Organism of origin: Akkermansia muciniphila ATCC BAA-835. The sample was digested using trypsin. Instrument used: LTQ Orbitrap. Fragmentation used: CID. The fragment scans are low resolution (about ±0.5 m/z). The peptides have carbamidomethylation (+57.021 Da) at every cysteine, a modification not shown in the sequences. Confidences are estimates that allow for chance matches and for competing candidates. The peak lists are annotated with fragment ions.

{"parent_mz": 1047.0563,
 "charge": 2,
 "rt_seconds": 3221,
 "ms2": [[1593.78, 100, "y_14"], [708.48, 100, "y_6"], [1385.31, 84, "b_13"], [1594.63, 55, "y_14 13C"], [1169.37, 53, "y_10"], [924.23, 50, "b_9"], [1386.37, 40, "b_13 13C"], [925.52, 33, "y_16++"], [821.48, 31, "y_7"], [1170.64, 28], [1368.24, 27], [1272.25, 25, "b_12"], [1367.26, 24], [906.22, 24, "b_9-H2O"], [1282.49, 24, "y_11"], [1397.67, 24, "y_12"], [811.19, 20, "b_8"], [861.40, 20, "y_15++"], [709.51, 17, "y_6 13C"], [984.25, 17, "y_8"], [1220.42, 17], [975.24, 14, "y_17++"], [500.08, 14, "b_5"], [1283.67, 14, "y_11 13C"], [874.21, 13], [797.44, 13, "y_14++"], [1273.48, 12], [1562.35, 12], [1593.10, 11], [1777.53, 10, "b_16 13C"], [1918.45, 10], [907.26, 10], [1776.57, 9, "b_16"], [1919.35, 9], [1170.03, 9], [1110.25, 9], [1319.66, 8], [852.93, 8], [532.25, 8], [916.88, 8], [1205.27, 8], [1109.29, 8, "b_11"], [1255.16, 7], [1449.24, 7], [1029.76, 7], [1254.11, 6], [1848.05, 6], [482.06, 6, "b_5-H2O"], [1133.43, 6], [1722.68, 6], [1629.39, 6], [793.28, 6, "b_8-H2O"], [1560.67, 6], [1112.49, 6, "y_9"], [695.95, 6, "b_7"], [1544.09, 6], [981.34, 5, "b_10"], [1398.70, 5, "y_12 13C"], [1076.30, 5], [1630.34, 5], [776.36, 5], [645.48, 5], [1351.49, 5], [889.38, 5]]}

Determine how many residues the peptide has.
Its length is 19 residues.

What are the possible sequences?
GSVQQPVDIGQYLPFFAAR
Conf.: highly likely

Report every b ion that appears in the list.
b5, b7, b8, b9, b10, b11, b12, b13 and b16.

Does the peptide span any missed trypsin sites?
None.

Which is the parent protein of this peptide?
Carboxyl-terminal protease (Amuc_1631, B2UM07), residues 513 to 531.

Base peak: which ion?
That's y_14 at m/z 1593.78, in other words the last 14 residues (PVDIGQYLPFFAAR), charge 1+.